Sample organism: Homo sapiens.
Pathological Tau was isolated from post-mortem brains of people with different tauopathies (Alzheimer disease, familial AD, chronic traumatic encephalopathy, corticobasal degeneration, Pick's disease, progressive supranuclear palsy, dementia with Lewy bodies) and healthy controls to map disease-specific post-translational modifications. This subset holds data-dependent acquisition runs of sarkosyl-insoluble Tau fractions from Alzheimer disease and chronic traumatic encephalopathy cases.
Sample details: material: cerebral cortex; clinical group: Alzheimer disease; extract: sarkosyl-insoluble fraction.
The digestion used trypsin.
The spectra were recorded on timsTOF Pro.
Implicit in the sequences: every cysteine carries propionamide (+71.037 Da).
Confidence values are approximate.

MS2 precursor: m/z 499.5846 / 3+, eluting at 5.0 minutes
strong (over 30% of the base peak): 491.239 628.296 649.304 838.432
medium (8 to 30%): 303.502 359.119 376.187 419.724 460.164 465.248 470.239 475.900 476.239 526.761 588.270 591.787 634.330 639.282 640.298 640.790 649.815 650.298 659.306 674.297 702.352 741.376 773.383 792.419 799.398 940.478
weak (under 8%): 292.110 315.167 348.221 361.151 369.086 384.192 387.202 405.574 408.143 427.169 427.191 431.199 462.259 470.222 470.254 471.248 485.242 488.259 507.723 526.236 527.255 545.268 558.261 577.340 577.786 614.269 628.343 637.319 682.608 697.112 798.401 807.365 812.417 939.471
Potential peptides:
- AKDDQTPLHCAAR (prob. 0.99)
Chemical formula: C61H101N21O21S; Calculated monoisotopic mass: 1495.7202 Da; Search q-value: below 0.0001; Protein match: Ankyrin-1 (ANK1, P16157); Residues: 467-479; Measured neutral mass: 1495.732 Da; Residues whose order the peaks leave open: D4-Q5, C10-R13
Assignments:
* 491.239 = y4
* 628.296 = y5
* 741.376 = y6
* 838.432 = y7
* 419.724 = y7^2
* 939.471 = y8
* 470.239 = y8^2
* 591.787 = y10^2
* 649.304 = y11^2
* 475.900 = y12^3
* 315.167 = b3
* 558.261 = b5
* 659.306 = b6
* 640.298 = y11-H2O^2
* 640.790 = y11-NH3^2
* 359.119 = int DDQ
* 460.164 = int DDQT
* 476.239 = y12^3+i